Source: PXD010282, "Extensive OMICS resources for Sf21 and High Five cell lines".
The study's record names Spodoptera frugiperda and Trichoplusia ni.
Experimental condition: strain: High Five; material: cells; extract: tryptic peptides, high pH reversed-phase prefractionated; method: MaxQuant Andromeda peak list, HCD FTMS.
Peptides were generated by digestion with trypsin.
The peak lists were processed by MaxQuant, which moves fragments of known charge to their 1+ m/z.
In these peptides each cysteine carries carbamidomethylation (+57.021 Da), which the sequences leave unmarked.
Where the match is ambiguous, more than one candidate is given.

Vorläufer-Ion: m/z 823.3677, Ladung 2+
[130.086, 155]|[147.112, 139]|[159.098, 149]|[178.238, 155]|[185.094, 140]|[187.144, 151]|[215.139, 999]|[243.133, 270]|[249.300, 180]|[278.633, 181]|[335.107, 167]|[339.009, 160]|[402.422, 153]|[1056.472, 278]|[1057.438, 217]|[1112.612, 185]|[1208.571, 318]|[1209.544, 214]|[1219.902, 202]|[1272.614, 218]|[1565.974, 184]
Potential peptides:
- EIMSEM(+15.99)NCEFIVK: 0.85
- EIM(+15.99)SEMNCEFIVK: 0.05
Localization is not certain.
Modifications: oxidation on M6
Monoisotopic mass: 1644.7198 Da
Backbone bonds with an ion: 3 of 12
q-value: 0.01
Interpreted peaks (first sequence): {"y1+": 147.112, "y8+": 1056.472, "b2+": 243.133, "y1-NH3+": 130.086, "a2+": 215.139}